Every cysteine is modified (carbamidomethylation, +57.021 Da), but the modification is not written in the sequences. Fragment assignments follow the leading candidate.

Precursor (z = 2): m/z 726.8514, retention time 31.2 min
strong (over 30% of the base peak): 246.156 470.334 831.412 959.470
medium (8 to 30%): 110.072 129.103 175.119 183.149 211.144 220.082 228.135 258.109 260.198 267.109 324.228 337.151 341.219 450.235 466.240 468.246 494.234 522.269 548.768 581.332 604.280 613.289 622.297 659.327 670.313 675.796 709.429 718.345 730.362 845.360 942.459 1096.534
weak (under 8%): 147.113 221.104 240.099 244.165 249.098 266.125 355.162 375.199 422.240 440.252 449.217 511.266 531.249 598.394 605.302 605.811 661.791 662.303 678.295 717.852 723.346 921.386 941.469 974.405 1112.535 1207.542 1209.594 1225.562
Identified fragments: y(1) +R 175.119; y(2) +A 246.156; y(3) +E 375.199; y(4) +F 522.269; y(5) +H 659.327; y(6) +A 730.362; y(7) +T 831.412; y(8) +Q 959.470; y(9) +H 1096.534; y(9)^2 548.768; y(10) +E 1225.562; y(10)^2 613.289; y(11)^2 +N 670.313; b(2) +IN 228.135; b(4) +EH 494.234; b(5) +Q 622.297; b(6) +T 723.346; b(10) 1207.542; b(10)^2 604.280; y(8)-H2O 941.469; b(9)-NH3^2 531.249; a(4) 466.240; precursor-H2O^2 717.852; precursor-NH3^2 718.345; internal EH-H2O 249.098; internal HQ 266.125; internal EH 267.109; immonium H 110.072
Best match: INEHQTAHFEAR - confident, 99%
Elemental formula: C62H93N21O20 | Precursor mass error: -1.6 ppm | Backbone bonds with an ion: 11 of 11 | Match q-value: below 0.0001 | Source protein: Titin (sls, Q9I7U4) | Protein positions: 2368-2379 | Protein's organism: Drosophila melanogaster | Measured neutral mass: 1451.688 Da | Residues the ladder does not order: none

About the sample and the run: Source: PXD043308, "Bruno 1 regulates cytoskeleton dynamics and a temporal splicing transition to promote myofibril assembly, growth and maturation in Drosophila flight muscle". The sample was sourced from Drosophila melanogaster. Sample details: material: flight muscle. The proteins were cleaved with trypsin. Instrument: Q Exactive HF; fragmentation: HCD.